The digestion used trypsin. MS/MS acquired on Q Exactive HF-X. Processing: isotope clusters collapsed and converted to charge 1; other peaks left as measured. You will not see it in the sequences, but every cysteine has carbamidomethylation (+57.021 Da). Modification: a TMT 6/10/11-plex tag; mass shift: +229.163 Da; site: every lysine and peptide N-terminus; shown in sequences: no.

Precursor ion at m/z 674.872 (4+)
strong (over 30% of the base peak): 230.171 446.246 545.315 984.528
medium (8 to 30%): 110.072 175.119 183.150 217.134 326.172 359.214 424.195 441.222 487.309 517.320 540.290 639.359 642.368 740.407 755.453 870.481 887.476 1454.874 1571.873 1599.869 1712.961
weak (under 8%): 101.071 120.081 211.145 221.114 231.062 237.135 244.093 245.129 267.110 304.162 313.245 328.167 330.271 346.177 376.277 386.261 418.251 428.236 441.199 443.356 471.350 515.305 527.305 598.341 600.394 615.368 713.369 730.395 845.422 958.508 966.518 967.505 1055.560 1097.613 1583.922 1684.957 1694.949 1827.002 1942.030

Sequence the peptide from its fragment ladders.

From precursor m/z 674.872 and charge 4+, the neutral mass comes to 2695.459 Da.

The y ions, taken from the C-terminus, build up from water plus a proton (19.018):
y1 175.119: +156.101 = R
y2 304.162: +129.043 = E
y3 441.222: +137.060 = H
y4 540.290: +99.068 = V
y5 639.359: +99.069 = V
y6 740.407: +101.048 = T
y7 887.476: +147.069 = F
y8 984.528: +97.052 = P
y9 1097.613: +113.085 = L/I
y10 1454.874: +357.261 = K(+229.16)
y11 1583.922: +129.048 = E
y13 1827.002: +243.080 = possibly D + Q, or E + N
y14 1942.030: +115.028 = D
Last y ion to MH+: 754.44 = a stretch that the mass alone does not identify

b ions: N-terminus first, starting mass one proton (1.007):
b1 359.214: +358.207 = E with the terminal +229.16
b2 446.246: +87.032 = S
b3 545.315: +99.069 = V
b4 642.368: +97.053 = P
b5 755.453: +113.085 = L/I
b6 870.481: +115.028 = D
b? 1599.869: +729.388 = a stretch that the mass alone does not identify
b? 1712.961: +113.092 = L/I

Reading, N- to C-terminus: ESVPLD[243.080 Da]EKLPFTVVHER (unresolved stretches are given as masses). L = Leu or Ile.

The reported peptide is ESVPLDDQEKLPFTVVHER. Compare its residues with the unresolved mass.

DQ accounts for the 243.080 gap (calc. 243.086).
Calculated mass 2695.459 Da; observed 2695.459 Da.

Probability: 99%
Peak labels: 545.315 (b3) | 230.171 (whole tag) | 984.528 (y8) | 446.246 (b2) | 1599.869 (b10) | 517.320 (a3) | 740.407 (y6) | 540.290 (y4) | 326.172 (int. PLD) | 175.119 (y1) | 1712.961 (b11) | 887.476 (y7) | 487.309 (int. EK) | 441.222 (y3) | 639.359 (y5) | 870.481 (b6) | 183.150 (int. PL-CO) | 110.072 (immonium H) | 755.453 (b5) | 1571.873 (a10) | 642.368 (b4) | 1454.874 (y10) | 359.214 (b1) | 217.134 (int. PF-CO) | 424.195 (y3-NH3) | 1942.030 (y14) | 441.199 (int. PLDD) | 527.305 (b3-H2O) | 1684.957 (a11) | 1694.949 (b11-H2O) | 615.368 (int. QEK) | 346.177 (int. PFT) | 1583.922 (y11) | 304.162 (y2) | 1827.002 (y13) | 730.395 (int. DQEK) | 418.251 (a2) | 120.081 (immonium F) | 245.129 (int. PF) | 211.145 (int. PL) | 267.110 (int. HE) | 967.505 (b7-H2O) | 328.167 (int. PFT-H2O) | 428.236 (b2-H2O) | 237.135 (int. VH) | 101.071 (immonium Q) | 1097.613 (y9) | 221.114 (y3^2) | 231.062 (int. DD) | 471.350 (int. KL) | 244.093 (int. DQ) | 443.356 (int. KL-CO) | 966.518 (y8-H2O) | 600.394 (int. EKL)